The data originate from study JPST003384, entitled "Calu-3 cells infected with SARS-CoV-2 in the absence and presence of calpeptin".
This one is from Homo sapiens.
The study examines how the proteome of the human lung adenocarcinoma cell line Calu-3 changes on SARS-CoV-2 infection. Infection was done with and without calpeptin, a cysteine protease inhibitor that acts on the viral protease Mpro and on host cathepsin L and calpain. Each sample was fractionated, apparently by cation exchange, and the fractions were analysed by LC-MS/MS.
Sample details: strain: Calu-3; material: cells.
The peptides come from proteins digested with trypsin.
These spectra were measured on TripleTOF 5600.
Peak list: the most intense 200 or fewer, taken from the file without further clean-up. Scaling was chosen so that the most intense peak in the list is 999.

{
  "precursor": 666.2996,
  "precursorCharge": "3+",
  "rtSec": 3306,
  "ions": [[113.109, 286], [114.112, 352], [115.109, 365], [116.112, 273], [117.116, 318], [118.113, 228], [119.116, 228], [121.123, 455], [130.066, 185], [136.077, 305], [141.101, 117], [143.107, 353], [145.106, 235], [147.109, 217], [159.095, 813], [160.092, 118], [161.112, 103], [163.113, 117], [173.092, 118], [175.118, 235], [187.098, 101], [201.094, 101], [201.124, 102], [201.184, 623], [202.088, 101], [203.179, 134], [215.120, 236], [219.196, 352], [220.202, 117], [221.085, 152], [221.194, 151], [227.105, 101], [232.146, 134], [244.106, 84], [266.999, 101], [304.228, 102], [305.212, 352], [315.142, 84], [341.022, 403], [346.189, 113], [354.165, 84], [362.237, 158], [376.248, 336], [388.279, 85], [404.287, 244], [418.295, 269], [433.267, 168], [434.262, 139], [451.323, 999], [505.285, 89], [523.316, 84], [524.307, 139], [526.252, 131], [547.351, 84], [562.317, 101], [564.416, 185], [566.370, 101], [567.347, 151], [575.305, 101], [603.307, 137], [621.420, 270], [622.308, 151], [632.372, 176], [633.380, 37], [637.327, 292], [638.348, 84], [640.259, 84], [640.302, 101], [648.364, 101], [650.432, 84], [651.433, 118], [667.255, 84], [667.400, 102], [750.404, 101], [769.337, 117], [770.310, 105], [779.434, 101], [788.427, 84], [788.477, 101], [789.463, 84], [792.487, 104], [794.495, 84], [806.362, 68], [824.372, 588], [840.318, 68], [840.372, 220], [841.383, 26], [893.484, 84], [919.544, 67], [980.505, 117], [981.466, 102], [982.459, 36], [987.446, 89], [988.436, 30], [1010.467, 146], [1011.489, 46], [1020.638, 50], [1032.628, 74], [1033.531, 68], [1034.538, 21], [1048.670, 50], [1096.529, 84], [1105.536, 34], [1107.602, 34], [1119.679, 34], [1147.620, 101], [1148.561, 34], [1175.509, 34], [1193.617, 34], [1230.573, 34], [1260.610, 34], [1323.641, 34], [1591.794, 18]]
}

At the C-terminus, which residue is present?
The residue is arginine (R).

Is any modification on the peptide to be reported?
Yes, namely an iTRAQ 8-plex tag on the N-terminus.

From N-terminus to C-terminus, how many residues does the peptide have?
Peptide length = 14 residues.

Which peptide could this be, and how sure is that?
[+304.2054]-AMDSDWFAENYMGR (confidence 0.99)

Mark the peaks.
mz,ion
113.109,tag reporter
114.112,tag reporter
115.109,tag reporter
116.112,tag reporter
117.116,tag reporter
118.113,tag reporter
119.116,tag reporter
121.123,tag reporter
136.077,Imm-Y
159.095,Imm-W
175.118,y1+
232.146,y2+
305.212,tag ion
376.248,b1+
526.252,y4+
622.308,b3+
640.302,y5+
769.337,y6+
806.362,b5-H2O+
824.372,b5+
840.372,y7+
841.383,y7+ isotope
987.446,y8+
1010.467,b6+

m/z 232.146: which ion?
What appears at m/z 232.146 is y2+, namely the last 2 residues (GR), charge 1+.